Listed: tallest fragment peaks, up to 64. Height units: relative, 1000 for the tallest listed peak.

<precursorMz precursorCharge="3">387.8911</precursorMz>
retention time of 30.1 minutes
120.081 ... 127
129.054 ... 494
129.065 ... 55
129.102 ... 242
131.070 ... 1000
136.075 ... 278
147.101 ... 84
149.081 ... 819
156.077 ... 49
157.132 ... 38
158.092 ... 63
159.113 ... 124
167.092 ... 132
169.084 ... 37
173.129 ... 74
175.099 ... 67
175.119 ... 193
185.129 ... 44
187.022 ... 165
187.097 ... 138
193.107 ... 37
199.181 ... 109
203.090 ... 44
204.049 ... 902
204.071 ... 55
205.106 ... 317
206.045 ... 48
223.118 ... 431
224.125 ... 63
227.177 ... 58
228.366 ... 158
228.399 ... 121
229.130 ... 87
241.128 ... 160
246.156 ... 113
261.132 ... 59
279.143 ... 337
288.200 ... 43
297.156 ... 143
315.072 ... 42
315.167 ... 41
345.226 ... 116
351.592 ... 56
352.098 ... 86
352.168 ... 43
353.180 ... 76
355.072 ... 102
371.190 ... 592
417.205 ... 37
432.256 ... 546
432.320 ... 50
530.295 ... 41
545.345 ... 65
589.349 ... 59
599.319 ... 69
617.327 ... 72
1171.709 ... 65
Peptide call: GGSKSISISVAR (confidence 90%)
Modifications: none
Calculated monoisotopic mass: 1160.6513 Da
Mass error: +0.1 ppm
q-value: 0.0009
Protein match: Keratin, type II cytoskeletal 1 (KRT1, P04264)
Protein positions: 71-82
Taxon: Homo sapiens
Measured neutral mass: 1160.651 Da
Fragment matches: 158.092 = y1-NH3, 175.119 = y1, 229.130 = y2-NH3, 246.156 = y2, 345.226 = y3, 417.205 = b5, 432.256 = y4, 530.295 = b6, 545.345 = y5, 599.319 = b7-H2O, 617.327 = b7

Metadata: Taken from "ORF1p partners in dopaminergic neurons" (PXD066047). Organisms in this study: Homo sapiens and Mus musculus. Conditions of this sample: material: differentiated dopaminergic neurons. The proteins were cleaved with trypsin. These are HCD spectra acquired on Orbitrap Exploris 480.